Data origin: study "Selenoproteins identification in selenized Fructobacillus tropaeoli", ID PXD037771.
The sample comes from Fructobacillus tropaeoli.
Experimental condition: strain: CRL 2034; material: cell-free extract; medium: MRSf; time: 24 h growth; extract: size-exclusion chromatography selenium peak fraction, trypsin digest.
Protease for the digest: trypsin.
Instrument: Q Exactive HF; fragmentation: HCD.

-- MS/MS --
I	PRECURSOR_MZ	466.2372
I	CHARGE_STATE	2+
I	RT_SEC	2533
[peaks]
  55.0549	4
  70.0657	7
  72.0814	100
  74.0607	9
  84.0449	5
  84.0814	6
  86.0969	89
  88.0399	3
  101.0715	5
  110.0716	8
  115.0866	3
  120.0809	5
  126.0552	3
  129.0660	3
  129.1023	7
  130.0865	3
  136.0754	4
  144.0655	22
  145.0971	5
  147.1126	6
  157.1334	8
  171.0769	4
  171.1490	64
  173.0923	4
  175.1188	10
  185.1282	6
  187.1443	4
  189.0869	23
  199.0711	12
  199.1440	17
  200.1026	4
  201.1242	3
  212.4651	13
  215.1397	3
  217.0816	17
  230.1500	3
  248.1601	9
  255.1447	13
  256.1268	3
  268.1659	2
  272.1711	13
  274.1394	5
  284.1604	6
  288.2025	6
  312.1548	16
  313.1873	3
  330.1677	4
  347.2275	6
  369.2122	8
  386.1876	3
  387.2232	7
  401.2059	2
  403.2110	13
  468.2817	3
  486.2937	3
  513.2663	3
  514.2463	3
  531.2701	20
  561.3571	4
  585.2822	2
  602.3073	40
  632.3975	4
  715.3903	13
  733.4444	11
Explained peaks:
mz,ion
175.1188,y1
272.1711,y2
403.2110,y3
531.2701,y4
602.3073,y5
715.3903,y6
217.0816,b2
330.1677,b3
401.2059,b4
255.1447,y2-NH3
386.1876,y3-NH3
514.2463,y4-NH3
585.2822,y5-NH3
199.0711,b2-H2O
312.1548,b3-H2O
88.0399,a1
189.0869,a2
157.1334,internal-LA-CO
185.1282,internal-LA
187.1443,internal-TL-CO
200.1026,internal-AQ
215.1397,internal-TL
313.1873,internal-LAQ
70.0657,imm P
74.0607,imm T
84.0449,imm Q-NH3
86.0969,imm L/I
101.0715,imm Q
First choice: DTLAQMPR
Probability: 0.99
PTMs: none
Elemental formula: C38H66N12O13S
Theoretical neutral mass: 930.4593 Da
Intensity explained: 49%
Cleavages seen: 6 of 7
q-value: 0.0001
Protein match: P-type Ca(2+) transporter (pacL, A0A3F3H4F5)
Protein positions: 410-417
Species: Fructobacillus tropaeoli
Looks chimeric with: VVTATLVTK, charge 2, m/z 466.29; its peaks: y1 147.1126, b2 199.1440, y2 248.1601, y3 347.2275, y5 561.3571, y6 632.3975, y7 733.4444